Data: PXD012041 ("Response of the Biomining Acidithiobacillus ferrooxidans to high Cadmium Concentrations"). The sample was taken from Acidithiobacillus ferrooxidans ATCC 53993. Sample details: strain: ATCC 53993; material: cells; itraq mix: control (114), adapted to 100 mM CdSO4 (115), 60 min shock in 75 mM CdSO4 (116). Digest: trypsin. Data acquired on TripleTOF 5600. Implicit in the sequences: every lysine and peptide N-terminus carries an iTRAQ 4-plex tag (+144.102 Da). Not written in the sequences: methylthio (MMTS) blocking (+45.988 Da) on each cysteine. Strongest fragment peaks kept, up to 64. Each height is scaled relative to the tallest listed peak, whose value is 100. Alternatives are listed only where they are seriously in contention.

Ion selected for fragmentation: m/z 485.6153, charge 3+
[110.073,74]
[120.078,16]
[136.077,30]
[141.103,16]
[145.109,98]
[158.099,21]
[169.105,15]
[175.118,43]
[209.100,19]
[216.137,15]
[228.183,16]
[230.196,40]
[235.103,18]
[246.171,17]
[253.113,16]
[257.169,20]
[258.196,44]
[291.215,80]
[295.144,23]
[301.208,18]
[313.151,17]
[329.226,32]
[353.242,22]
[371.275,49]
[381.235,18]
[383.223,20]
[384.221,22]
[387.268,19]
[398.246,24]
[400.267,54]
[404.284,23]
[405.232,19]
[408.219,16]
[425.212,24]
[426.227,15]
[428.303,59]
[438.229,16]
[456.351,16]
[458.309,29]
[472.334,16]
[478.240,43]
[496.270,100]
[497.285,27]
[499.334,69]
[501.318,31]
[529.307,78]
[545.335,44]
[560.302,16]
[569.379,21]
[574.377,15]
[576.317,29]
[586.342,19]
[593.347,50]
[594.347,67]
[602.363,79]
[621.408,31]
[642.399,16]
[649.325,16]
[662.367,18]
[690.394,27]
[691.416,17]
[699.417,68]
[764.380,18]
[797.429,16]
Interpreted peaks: 145.11 is cleaved tag | 602.36 is y6 | 529.31 is b4 | 699.42 is y7 | 400.27 is b3 | 258.20 is b1 | 545.34 is y5 | 175.12 is y1 | 230.20 is a1 | 329.23 is b2 | 501.32 is a4 | 458.31 is y4 | 387.27 is y3 | 313.15 is internal PGSA | 642.40 is b5
Best candidate: IAAELNPGSAIVR 0.99
Modified residues: only the fixed ones
Error: -9.2 ppm
Intensity explained: 34%
Bonds covered: 11 of 12
Organism: Acidithiobacillus ferrooxidans
Measured neutral mass: 1453.824 Da
Residues whose order the peaks leave open: I11-V12